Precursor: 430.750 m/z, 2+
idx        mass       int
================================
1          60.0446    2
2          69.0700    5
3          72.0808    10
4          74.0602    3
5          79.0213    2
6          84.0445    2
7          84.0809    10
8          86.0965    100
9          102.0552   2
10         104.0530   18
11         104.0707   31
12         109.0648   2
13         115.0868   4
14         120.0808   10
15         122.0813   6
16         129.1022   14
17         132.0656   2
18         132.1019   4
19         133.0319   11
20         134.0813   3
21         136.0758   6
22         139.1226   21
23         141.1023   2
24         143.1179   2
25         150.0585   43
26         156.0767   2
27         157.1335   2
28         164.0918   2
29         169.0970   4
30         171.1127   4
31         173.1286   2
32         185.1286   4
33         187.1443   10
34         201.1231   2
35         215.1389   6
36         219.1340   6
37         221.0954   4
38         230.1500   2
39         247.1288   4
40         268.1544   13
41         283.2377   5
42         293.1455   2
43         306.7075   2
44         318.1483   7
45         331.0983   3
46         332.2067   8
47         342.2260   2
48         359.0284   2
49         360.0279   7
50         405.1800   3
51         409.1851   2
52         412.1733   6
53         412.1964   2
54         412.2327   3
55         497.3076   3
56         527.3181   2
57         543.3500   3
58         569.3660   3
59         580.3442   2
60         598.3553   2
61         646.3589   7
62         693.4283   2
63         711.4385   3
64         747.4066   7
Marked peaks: 150.0585: y1+ | 221.0954: y2+ | 318.1483: y3+ | 405.1800: y4+ | 646.3589: y6+ | 747.4066: y7+ | 215.1389: b2+ | 543.3500: b5+ | 711.4385: b7+ | 693.4283: b7-H2O+ | 187.1443: a2+ | 141.1023: internal-PA-CO | 169.0970: internal-PA | 173.1286: internal-LS-CO | 201.1231: internal-LS | 230.1500: internal-TK | 60.0446: imm S | 74.0602: imm T | 84.0809: imm K-NH3 | 86.0965: imm L/I | 104.0530: imm M
Likeliest peptide: ITKLSPAM
Reliability: 0.99
Theoretical neutral mass: 859.4837 Da
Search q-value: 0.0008
From protein: Fibronectin type-III domain-containing protein 3A (FNDC3A, Q9Y2H6)
Protein's organism: Homo sapiens
Order not fixed by the main ion series: K3-L4

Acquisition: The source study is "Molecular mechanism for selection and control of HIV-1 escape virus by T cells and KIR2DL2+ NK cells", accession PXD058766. Species in the dataset: Homo sapiens and Human immunodeficiency virus 1. Sample conditions: strain: CD4.221-C*12:02; material: B lymphoblastoid cells; treatment: HIV-1 NL4-3 PolV472A infection; genotype: virus Pol V472A mutant; time: 3 days post infection; extract: HLA class I peptides (W6/32 immunoprecipitation); fraction: odd fraction pool. Digestion protocol: none (no protease). Recorded on Q Exactive HF.